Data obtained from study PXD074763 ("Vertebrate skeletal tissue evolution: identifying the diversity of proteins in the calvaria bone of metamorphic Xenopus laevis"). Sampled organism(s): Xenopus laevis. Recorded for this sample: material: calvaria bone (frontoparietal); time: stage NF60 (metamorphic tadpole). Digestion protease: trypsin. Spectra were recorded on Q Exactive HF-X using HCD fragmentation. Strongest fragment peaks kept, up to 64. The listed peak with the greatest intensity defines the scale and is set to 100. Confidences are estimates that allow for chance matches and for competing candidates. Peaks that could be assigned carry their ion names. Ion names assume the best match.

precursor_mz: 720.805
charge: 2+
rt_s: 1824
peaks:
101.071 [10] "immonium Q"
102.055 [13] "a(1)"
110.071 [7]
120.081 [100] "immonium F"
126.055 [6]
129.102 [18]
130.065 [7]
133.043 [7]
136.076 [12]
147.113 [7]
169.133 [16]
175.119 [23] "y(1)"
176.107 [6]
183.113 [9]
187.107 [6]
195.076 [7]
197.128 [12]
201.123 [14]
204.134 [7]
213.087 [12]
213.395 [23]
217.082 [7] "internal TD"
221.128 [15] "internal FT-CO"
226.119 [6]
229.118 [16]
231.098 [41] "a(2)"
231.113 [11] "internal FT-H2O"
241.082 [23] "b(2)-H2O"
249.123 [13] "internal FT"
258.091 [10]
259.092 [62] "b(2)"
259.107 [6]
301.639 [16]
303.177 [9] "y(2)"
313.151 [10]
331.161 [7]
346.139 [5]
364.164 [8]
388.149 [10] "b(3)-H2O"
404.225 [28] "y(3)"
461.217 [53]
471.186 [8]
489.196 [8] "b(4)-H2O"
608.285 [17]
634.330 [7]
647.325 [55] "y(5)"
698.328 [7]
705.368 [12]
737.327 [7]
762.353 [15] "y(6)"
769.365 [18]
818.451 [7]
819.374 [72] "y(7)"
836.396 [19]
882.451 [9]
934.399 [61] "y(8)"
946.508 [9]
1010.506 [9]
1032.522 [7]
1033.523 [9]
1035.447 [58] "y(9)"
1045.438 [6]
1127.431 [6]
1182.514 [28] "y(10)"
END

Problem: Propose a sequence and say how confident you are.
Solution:
1. EEFTDGDGWTQR, probability 99%